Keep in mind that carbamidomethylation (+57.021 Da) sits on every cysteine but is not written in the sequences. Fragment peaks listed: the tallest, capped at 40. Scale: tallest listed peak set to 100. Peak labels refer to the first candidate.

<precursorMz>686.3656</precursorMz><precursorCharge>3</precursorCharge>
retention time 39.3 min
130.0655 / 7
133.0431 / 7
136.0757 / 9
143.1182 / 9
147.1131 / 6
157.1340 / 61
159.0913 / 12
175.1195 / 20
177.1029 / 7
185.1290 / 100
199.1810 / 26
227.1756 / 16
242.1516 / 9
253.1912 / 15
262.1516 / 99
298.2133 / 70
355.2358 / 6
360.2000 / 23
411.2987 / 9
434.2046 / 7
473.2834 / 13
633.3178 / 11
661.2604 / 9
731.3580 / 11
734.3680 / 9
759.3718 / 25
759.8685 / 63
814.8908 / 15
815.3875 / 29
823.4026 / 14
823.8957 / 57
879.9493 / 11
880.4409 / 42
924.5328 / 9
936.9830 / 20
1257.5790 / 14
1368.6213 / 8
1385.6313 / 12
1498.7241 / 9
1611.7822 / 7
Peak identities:
175.1195: y1 +R
262.1516: y2 +S
434.2046: y4 +GN[Deamidated]
731.3580: y13 2+
759.8685: y14 2+ +G
823.8957: y15 2+ +Q
880.4409: y16 2+ +L
936.9830: y17 2+ +L
185.1290: b2 +AL
298.2133: b3 +L
411.2987: b4 +L
814.8908: y15-H2O 2+
815.3875: y15-NH3 2+
157.1340: a2
199.1810: int LL-CO
227.1756: int LL
242.1516: int LQ
355.2358: int LLQ
Assignment: ALLLQGSNEIELRGEGN[Deamidated]SR (confidence 0.90)
PTMs: deamidation on N17
Calculated monoisotopic mass: 2056.0549 Da
Species: Mus musculus

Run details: The sample was obtained from Mus musculus. The protease used was trypsin. Tandem mass spectra were obtained on Q Exactive by means of HCD fragmentation.